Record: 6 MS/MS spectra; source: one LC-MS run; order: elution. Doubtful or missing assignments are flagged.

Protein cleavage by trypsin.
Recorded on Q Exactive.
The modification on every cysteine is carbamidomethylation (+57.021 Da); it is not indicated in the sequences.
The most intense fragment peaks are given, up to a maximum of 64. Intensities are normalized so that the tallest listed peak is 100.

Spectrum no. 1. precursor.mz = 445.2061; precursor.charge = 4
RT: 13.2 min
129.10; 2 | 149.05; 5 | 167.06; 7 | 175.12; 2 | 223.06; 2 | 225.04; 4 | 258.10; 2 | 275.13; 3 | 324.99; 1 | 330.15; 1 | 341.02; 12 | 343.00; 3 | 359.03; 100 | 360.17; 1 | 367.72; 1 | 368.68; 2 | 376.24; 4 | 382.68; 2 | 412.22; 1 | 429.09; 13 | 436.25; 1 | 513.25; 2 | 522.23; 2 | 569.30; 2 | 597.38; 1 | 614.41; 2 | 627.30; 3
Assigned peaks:
522.23 y4
330.15 y5^2 +H
513.25 b4
627.30 b5 +N
382.68 b6^2 +H
129.10 y1-H2O
Call: RQNNNHFAHHTCNK (confidence 90%)
Observed mass: 1776.795 Da

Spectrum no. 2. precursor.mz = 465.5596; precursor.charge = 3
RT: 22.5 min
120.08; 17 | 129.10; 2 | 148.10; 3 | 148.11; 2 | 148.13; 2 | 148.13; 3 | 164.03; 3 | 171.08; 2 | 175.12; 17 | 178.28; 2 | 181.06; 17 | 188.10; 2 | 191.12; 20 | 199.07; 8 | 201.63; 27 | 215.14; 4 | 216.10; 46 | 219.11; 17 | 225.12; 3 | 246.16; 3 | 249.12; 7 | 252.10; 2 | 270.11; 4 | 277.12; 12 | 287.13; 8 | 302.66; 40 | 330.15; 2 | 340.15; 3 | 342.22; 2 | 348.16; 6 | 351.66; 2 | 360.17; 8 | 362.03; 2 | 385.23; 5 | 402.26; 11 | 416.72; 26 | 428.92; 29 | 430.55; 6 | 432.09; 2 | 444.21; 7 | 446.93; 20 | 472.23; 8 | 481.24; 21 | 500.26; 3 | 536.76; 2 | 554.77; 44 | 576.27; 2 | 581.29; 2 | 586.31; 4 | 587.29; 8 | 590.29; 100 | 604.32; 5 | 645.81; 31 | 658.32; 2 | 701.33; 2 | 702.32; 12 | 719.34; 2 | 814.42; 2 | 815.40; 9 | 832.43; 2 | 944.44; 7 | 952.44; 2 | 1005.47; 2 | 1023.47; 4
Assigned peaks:
175.12 y1 +R
402.26 y3 +AR
201.63 y3^2
604.32 y5 +SD
302.66 y5^2
719.34 y6 +D
360.17 y6^2
832.43 y7 +L
416.72 y7^2
481.24 y8^2 +E
554.77 y9^2 +F
590.29 y10^2 +A
216.10 b2 +SQ
287.13 b3 +A
385.23 y3-NH3
500.26 y4-NH3
586.31 y5-H2O
587.29 y5-NH3
701.33 y6-H2O
702.32 y6-NH3
351.66 y6-NH3^2
814.42 y7-H2O
815.40 y7-NH3
944.44 y8-NH3
472.23 y8-H2O^2
581.29 y10-H2O^2
645.81 y11-NH3^2
199.07 b2-NH3
270.11 b3-NH3
658.32 b6-H2O
188.10 a2
191.12 internal AF-CO
219.11 internal AF
249.12 internal FE-CO
277.12 internal FE
330.15 internal AFE-H2O
348.16 internal AFE
120.08 imm(F)
Call: SQAFELDSDARR (confidence 99%)
Observed mass: 1393.657 Da

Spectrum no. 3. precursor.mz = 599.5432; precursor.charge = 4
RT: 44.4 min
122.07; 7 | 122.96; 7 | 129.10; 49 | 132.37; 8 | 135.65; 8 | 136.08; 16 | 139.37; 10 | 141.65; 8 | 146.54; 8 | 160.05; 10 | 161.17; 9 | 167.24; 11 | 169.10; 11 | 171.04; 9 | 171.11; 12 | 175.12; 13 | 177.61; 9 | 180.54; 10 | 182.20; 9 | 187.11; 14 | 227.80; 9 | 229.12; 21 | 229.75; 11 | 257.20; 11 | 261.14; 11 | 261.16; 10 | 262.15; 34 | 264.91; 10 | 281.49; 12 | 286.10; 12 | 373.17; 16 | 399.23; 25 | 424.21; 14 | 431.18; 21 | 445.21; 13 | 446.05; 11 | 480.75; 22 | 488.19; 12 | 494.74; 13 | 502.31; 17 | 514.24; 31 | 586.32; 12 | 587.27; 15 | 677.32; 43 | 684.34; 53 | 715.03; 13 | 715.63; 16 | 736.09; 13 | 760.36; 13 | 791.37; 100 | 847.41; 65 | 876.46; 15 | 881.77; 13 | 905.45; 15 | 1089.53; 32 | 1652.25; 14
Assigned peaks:
175.12 y1 +R
262.15 y2 +S
514.24 y4 +HD
684.34 y6 +GI
847.41 y7 +Y
424.21 y7^2
480.75 y8^2 +I
1089.53 y9 +E
399.23 b3 +RLE
677.32 b5 +YD
791.37 b6 +N
494.74 b8-NH3^2
169.10 internal SV-H2O
171.11 internal GI
187.11 internal SV
229.12 internal VE
431.18 internal DSVE
136.08 imm(Y)
Call: RLEYDNLTDSVEIYGIHDSR (confidence 99%)
Observed mass: 2394.144 Da

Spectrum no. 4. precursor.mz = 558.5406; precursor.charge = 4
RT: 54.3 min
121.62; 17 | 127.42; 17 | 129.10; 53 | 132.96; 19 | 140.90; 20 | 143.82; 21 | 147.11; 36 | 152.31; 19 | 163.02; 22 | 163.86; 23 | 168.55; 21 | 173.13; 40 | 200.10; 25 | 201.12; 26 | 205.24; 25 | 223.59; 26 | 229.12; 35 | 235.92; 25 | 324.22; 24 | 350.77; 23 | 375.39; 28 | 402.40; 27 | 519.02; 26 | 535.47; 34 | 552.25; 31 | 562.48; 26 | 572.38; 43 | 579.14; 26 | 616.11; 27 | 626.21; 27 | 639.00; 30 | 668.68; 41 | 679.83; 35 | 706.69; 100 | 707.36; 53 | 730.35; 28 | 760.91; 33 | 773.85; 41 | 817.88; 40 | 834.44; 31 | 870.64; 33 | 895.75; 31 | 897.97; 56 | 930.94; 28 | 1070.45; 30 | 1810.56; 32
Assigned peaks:
147.11 y1 +K
572.38 y5
897.97 y15^2
706.69 y18^3 +DAH
229.12 b2 +ID
679.83 b11^2
730.35 b12^2 +T
129.10 y1-H2O
201.12 a2
552.25 internal QFFE
Call: IDAHQFFERVDTAEAQIIK (confidence 90%)
Observed mass: 2230.133 Da

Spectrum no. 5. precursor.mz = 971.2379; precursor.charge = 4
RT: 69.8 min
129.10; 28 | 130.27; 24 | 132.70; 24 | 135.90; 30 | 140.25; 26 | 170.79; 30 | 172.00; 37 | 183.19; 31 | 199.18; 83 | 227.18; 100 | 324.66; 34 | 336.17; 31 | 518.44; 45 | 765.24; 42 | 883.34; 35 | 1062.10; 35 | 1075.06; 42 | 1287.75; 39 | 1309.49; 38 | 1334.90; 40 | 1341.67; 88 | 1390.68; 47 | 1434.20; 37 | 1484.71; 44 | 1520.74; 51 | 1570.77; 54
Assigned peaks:
1570.77 y28^2
227.18 b2 +II
1520.74 b13
129.10 y1-H2O
199.18 a2
Call: IINHYTYCLIGDGDLQEGVCQEALAVAGRYKLNK (confidence 60%)
Observed mass: 3880.922 Da

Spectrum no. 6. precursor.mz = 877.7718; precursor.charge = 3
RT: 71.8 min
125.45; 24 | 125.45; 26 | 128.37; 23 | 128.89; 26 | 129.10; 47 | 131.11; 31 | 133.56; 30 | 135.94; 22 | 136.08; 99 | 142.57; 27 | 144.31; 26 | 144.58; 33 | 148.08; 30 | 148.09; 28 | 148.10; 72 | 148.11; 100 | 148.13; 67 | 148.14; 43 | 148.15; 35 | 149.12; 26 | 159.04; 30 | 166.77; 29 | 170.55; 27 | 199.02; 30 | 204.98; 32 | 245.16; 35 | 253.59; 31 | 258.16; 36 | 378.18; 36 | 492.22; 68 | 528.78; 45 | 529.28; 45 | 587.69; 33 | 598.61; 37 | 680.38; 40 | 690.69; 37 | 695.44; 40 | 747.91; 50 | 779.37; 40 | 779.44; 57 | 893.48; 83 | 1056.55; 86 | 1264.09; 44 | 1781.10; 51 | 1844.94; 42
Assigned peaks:
378.18 y3 +CAK
492.22 y4 +N
680.38 b6
779.44 b7 +V
893.48 b8 +N
1056.55 b9 +Y
528.78 b9^2
129.10 y1-H2O
779.37 y13-H2O^2
136.08 imm(Y)
529.28 b9^2+i
Call: TLSHQLVNYIFLASNYFQNCAK (confidence 90%)
Observed mass: 2630.294 Da